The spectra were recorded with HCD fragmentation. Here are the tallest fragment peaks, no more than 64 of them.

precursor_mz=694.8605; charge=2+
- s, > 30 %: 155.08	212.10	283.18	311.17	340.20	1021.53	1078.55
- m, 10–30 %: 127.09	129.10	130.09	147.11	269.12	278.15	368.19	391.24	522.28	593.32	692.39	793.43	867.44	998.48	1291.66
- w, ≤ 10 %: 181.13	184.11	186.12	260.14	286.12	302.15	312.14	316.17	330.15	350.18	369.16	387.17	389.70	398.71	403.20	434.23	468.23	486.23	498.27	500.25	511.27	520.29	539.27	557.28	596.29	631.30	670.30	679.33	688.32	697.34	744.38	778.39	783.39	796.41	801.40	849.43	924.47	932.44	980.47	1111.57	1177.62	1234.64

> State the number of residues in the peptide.
14 amino acid residues.

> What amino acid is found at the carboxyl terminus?
Lysine, i.e. K.

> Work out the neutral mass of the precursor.
It is 1387.706 Da, since (m/z − 1.00728) × 2 gives that value.

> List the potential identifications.
  PGGVGPMTVAMLMK, 99%

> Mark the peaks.
283.18 → a4
212.10 → b3
1078.55 → y10
1021.53 → y9
155.08 → b2
340.20 → a5
311.17 → b4
278.15 → y2
593.32 → y5
793.43 → y7
1291.66 → y13
129.10 → y1-H2O
147.11 → y1
522.28 → y4
368.19 → b5
391.24 → y3
692.39 → y6
867.44 → b10
127.09 → a2
998.48 → b11
130.09 → y1-NH3
924.47 → y8
312.14 → internal PMT-H2O
631.30 → internal PMTVAM
1234.64 → y12
511.27 → y9++
679.33 → b8-H2O
500.25 → internal PMTVA
1177.62 → y11
350.18 → b5-H2O
1111.57 → b12
596.29 → b7
330.15 → internal PMT
796.41 → b9
184.11 → a3
260.14 → y2-H2O
980.47 → b11-H2O
778.39 → b9-H2O
849.43 → b10-H2O
302.15 → internal VAM
286.12 → internal GPM
387.17 → internal GPMT
316.17 → internal AML
403.20 → internal MTVA
697.34 → b8